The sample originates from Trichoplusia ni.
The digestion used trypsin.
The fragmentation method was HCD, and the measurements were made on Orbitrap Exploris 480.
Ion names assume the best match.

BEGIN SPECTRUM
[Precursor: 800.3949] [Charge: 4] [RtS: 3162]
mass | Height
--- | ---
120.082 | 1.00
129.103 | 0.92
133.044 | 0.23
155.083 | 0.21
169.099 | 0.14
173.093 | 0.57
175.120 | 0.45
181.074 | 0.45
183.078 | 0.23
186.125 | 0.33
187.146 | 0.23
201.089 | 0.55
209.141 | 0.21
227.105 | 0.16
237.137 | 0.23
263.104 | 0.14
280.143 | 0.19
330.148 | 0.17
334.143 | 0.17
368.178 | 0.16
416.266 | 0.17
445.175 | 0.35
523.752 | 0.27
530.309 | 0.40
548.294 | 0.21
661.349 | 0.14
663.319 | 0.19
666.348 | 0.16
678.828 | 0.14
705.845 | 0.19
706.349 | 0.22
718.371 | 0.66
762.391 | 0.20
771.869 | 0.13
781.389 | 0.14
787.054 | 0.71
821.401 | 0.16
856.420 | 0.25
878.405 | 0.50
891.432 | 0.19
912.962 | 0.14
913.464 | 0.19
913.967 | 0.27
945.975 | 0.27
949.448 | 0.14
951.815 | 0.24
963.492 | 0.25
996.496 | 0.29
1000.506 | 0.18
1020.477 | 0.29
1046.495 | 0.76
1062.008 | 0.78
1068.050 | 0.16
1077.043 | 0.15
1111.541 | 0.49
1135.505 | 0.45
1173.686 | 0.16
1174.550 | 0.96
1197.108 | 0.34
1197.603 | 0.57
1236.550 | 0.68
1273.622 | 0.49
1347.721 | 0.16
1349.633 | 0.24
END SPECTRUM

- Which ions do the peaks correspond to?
  immonium F at 120.082, y12+ at 1174.550, y10+ at 1046.495, y7+ at 718.371, a2+ at 173.093, y24++ M+1 at 1197.603, b2+ at 201.089, y8+ at 878.405, b13+ at 1273.622, y1+ at 175.120, y5+ at 530.309, b4-H2O+ at 445.175, y24++ at 1197.108, int(GK) at 186.125, y18++ M+2 at 913.967, y10++ at 523.752, b19++ at 963.492, y17++ at 856.420, int(HV) at 237.137, b2-H2O+ at 183.078, immonium C(cam) at 133.044, y14++ M+1 at 706.349, int(HV-CO) at 209.141, y14++ at 705.845, y18++ M+1 at 913.464, y4+ at 416.266, int(AFD) at 334.143, b3-H2O+ at 330.148, b22-H2O++ at 1068.050, int(VMH) at 368.178, b22++ at 1077.043, y18++ at 912.962, int(FD) at 263.104, y6+ at 661.349, b14-H2O++ at 678.828, y9+ at 949.448, int(PA) at 169.099

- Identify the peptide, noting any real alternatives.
  EAFDASGKPAEGLTLAVMHVGAPAC[+57.0215]GMNAAVR
Reliability: 99%